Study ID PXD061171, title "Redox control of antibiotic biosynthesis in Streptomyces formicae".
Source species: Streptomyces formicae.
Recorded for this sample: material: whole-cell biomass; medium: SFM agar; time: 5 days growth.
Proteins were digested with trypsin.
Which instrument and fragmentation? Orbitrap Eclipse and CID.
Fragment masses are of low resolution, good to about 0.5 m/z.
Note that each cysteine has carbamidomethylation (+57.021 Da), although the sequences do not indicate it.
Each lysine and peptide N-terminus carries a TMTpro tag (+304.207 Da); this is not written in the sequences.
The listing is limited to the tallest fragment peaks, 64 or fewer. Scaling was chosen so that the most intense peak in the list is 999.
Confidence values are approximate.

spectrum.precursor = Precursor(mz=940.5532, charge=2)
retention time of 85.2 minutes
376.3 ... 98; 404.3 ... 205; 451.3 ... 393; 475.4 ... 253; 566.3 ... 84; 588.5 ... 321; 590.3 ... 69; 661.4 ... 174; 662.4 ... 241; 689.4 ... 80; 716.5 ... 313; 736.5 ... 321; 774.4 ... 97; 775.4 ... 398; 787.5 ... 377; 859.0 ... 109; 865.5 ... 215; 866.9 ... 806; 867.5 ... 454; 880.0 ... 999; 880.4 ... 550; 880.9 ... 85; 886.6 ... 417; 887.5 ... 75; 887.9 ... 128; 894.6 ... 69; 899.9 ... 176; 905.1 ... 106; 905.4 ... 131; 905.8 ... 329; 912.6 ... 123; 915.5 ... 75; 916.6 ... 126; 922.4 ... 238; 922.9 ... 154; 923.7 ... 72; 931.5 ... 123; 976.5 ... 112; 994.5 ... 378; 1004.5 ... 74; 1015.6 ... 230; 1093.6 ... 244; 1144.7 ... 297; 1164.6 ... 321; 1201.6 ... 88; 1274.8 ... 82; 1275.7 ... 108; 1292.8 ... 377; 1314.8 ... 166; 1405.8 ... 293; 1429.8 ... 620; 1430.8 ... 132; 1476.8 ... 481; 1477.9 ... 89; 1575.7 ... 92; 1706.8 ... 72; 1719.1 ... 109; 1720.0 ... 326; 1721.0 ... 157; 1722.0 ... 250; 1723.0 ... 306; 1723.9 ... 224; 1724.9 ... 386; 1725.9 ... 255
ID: VALQAVEEGLDK
How sure: confident
PTMs: only the fixed ones; Chemical formula: C71[13C]14H144N16[15N]4O26; Calculated mass: 1879.0912 Da; Precursor error: +0.4 ppm; Share of listed intensity explained: 49%; Bond coverage: 11 of 11; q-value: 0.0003; From protein: 3-isopropylmalate dehydratase large subunit (leuC, A0ABY3WIP8); Location: 382-393; Neutral mass: 1879.092 Da; Order taken from the database: none
Identified fragments:
1429.8: b11
1476.8: y11
886.6: b6
451.3: y1
994.5: y6
1292.8: y9
787.5: b5
588.5: b3
736.5: y4
1164.6: y8
716.5: b4
1144.7: b8
1405.8: y10
475.4: b2
1093.6: y7
662.4: y3-17
1015.6: b7
865.5: y5
404.3: b1
661.4: y3-18
1314.8: b10
1430.8: b11 isotope
931.5: precursor-18^2
976.5: y6-18
1275.7: y9-17
376.3: a1
1477.9: y11 isotope
1201.6: b9
566.3: y2
887.5: b6 isotope